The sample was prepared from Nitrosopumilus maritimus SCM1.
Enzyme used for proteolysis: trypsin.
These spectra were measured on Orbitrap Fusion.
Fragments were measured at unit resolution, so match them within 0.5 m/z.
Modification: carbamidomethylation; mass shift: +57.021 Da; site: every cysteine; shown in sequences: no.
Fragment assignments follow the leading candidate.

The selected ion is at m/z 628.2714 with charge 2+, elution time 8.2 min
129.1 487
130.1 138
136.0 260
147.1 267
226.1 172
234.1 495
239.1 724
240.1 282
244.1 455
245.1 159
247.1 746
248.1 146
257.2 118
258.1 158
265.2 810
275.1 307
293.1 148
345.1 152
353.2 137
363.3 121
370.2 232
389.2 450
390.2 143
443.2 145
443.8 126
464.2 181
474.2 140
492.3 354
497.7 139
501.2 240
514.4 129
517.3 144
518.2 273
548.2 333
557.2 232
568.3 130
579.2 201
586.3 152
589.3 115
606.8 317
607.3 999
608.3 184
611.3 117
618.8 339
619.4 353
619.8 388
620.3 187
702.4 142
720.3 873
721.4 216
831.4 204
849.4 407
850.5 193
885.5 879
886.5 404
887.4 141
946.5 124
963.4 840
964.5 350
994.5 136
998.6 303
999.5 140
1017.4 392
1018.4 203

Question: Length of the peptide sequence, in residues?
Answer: 10 residues long.

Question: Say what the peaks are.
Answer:
147.1	y1 +K
234.1	y2 +S
363.3	y3 +E
492.3	y4 +E
607.3	y5 +D
720.3	y6 +L
849.4	y7 +E
963.4	y8 +N
293.1	b2 +EY
129.1	y1-H2O
345.1	y3-H2O
474.2	y4-H2O
589.3	y5-H2O
702.4	y6-H2O
831.4	y7-H2O
946.5	y8-NH3
275.1	b2-H2O
389.2	b3-H2O
518.2	b4-H2O
265.2	a2
619.4	precursor-H2O++
136.0	Imm-Y
608.3	y5 13C
721.4	y6 13C
850.5	y7 13C
964.5	y8 13C

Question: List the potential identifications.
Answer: EYNELDEESK (99%)

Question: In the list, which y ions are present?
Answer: y1, y2, y3, y4, y5, y6, y7 and y8.

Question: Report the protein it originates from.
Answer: PAS/PAC sensor protein (Nmar_0702, A9A4A9), residues 144 to 153.

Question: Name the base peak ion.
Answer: At m/z 607.3 the ion is y5, which denotes the last 5 residues (DEESK), charge 1+.